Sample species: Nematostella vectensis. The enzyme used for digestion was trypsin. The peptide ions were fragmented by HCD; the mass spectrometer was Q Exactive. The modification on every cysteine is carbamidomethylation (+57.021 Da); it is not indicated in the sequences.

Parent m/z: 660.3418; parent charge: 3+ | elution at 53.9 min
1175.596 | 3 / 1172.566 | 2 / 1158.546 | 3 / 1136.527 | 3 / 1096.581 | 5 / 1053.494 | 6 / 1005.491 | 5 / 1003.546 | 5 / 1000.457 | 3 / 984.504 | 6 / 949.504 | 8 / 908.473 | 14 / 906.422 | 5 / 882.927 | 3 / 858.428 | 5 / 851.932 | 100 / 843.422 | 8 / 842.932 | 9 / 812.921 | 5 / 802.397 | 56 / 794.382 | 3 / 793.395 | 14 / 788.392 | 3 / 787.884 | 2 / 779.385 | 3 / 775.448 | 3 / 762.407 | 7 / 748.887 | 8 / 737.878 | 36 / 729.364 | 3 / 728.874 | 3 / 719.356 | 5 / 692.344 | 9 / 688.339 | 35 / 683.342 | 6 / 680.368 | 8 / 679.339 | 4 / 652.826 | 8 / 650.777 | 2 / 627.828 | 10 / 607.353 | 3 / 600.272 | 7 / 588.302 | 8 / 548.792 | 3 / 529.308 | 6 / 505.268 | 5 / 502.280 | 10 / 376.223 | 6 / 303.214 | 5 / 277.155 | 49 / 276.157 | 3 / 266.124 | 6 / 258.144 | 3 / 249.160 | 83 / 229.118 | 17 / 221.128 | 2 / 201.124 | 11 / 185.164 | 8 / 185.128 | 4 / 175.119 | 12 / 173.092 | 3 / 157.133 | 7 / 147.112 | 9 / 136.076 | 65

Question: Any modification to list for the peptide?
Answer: No, nothing to report.

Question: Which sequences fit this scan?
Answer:
- YLVEVAEGDSRKENIEK (99%)

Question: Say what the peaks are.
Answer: 851.932 y15 2+ | 249.160 a2 | 136.076 Y immonium | 802.397 y14 2+ | 277.155 b2 | 737.878 y13 2+ | 688.339 y12 2+ | 229.118 internal VE | 908.473 y16 2+ | 793.395 y14-H2O 2+ | 201.124 internal VE-CO | 502.280 y8 2+ | 147.112 y1 | 842.932 y15-H2O 2+ | 588.302 y10 2+ | 843.422 b8-H2O | 652.826 y11 2+ | 376.223 b3 | 1003.546 y8 | 505.268 b4 | 679.339 y12-H2O 2+ | 728.874 y13-H2O 2+ | 1175.596 y10 | 729.364 y13-NH3 2+ | 258.144 y2-H2O | 276.157 y2